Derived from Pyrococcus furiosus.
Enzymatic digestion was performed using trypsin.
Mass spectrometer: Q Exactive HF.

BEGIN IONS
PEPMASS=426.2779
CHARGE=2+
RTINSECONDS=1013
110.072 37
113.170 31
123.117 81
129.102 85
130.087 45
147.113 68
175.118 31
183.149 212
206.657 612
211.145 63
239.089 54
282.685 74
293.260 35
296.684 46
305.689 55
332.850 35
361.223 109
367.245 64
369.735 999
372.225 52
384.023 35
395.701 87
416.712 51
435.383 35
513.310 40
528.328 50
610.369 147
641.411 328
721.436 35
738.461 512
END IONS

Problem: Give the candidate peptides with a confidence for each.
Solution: LPLRPQK
Confidence in the match: 0.99

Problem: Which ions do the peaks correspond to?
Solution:
129.102,y1-H2O
130.087,y1-NH3
147.113,y1
183.149,a2
211.145,b2
361.223,y6-NH3²⁺
367.245,PLR internal
369.735,y6²⁺
372.225,y3
528.328,y4
641.411,y5
721.436,y6-NH3
738.461,y6

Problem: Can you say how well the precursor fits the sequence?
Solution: Calculated m/z: 426.2767; error: +2.8 ppm.

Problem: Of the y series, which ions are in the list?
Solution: y1, y3, y4, y5 and y6.

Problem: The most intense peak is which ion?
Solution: m/z 369.735: y6²⁺, the last 6 residues (PLRPQK), charge 2+.

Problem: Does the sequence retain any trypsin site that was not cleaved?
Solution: It has none.